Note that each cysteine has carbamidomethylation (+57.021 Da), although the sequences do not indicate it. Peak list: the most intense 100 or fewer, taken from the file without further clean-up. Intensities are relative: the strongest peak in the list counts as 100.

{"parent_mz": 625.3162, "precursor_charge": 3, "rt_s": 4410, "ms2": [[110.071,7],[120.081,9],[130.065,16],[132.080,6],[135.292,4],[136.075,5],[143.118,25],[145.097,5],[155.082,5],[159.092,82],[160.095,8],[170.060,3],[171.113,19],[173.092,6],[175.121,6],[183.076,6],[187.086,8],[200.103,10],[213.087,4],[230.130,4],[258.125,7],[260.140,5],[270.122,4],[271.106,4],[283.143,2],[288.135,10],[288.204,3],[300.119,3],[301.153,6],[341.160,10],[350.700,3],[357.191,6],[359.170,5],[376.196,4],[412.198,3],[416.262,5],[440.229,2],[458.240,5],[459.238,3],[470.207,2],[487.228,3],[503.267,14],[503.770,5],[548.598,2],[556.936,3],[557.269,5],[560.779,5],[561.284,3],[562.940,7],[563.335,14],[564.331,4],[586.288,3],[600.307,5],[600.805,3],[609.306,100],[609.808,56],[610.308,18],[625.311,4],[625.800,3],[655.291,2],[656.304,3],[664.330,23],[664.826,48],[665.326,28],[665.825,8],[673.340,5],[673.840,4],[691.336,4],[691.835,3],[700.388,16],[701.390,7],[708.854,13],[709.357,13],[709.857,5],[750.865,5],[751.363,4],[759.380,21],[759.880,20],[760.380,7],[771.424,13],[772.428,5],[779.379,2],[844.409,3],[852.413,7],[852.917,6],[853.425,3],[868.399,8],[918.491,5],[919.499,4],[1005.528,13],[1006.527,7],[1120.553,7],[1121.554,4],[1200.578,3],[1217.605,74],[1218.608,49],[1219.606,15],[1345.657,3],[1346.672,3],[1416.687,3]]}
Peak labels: 175.121 (y1 +R), 288.204 (y2 +L), 416.262 (y3 +Q), 563.335 (y4 +F), 700.388 (y5 +H), 350.700 (y5++), 771.424 (y6 +A), 918.491 (y7 +F), 1005.528 (y8 +S), 503.267 (y8++), 1120.553 (y9 +D), 560.779 (y9++), 1217.605 (y10 +P), 609.306 (y10++), 1345.657 (y11 +Q), 673.340 (y11++), 1416.687 (y12 +A), 708.854 (y12++), 759.380 (y13++ +T), 852.413 (y14++ +W), 171.113 (b2 +VA), 357.191 (b3 +W), 458.240 (b4 +T), 656.304 (b12++), 1200.578 (y10-NH3), 600.307 (y10-H2O++), 664.330 (y11-H2O++), 664.826 (y11-NH3++), 750.865 (y13-NH3++), 440.229 (b4-H2O), 143.118 (a2), 625.311 (p+++), 145.097 (int. TA-CO), 155.082 (int. TA-H2O), 173.092 (int. TA), 200.103 (int. AQ), 213.087 (int. PD), 230.130 (int. AW-CO), 258.125 (int. AW), 260.140 (int. WT-CO), 270.122 (int. WT-H2O), 288.135 (int. WT), 300.119 (int. PDS), 301.153 (int. TAQ), 341.160 (int. AWT-H2O), 359.170 (int. AWT), 487.228 (int. WTAQ), 110.071 (imm H), 120.081 (imm F), 159.092 (imm W), 160.095 (imm W iso1), 503.770 (y8++ iso1), 561.284 (y9++ iso1), 600.805 (y10-H2O++ iso1), 609.808 (y10++ iso1), 610.308 (y10++ iso2), 665.326 (y11-NH3++ iso1), 665.825 (y11-NH3++ iso2), 673.840 (y11++ iso1), 701.390 (y5 iso1), 709.357 (y12++ iso1), 709.857 (y12++ iso2), 751.363 (y13-NH3++ iso1), 759.880 (y13++ iso1), 760.380 (y13++ iso2), 772.428 (y6 iso1), 852.917 (y14++ iso1), 853.425 (y14++ iso2), 919.499 (y7 iso1), 1006.527 (y8 iso1), 1121.554 (y9 iso1), 1218.608 (y10 iso1), 1219.606 (y10 iso2), 1346.672 (y11 iso1)
First choice: VAWTAQPDSFAHFQLR [firm]
Formula: C87H124N24O23
Theoretical neutral mass: 1872.9271 Da
Bonds covered: 14 of 15
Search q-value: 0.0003
Measured neutral mass: 1872.927 Da
Stretches of unproven order: V1-A2

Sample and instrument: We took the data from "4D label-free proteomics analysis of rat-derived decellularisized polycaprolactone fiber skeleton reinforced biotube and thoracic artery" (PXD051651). The sample was sourced from Rattus norvegicus. Conditions of this sample: material: decellularized polycaprolactone fiber reinforced biotube. Cleaved with trypsin. The peptide ions were fragmented by HCD; the mass spectrometer was Orbitrap Fusion.